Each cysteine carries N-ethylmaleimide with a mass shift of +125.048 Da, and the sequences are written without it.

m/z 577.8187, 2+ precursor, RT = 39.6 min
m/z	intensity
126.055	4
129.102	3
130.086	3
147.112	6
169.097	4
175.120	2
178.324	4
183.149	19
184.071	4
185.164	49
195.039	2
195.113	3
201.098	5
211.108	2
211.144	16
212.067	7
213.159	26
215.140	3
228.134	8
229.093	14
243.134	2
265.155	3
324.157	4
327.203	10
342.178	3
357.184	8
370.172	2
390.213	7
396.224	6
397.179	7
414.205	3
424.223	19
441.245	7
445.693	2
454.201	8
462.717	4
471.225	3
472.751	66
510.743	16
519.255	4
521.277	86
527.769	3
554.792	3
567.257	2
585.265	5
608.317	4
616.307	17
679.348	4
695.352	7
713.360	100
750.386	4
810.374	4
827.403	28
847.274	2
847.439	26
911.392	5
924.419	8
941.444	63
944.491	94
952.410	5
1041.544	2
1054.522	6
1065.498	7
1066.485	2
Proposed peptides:
1. IPPPAAAQSFR | near certain
Modifications: none
Theoretical neutral mass: 1153.6244 Da
Share of listed intensity explained: 41%
Cleavages seen: 7 of 10
Precursor neutral mass: 1153.623 Da
Residues the ladder does not order: A7-F10
What each peak is:
y9+	944.491
y10++	521.277
y9++	472.751
y8+	847.439
a2+	183.149
y8++	424.223
b2+	211.144
y6+	679.348
y7+	750.386
y5+	608.317
internal PA	169.097
internal PP	195.113
internal AAAQ	342.178
y1+	175.120
y10+	1041.544

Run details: Organisms in this study: Yarrowia lipolytica and Rhodotorula toruloides. Conditions of this sample: strain: IFO0880; material: cells; method: label-free data-dependent acquisition, Orbitrap Fusion Lumos. enzyme=trypsin. The experiment used HCD for fragmentation.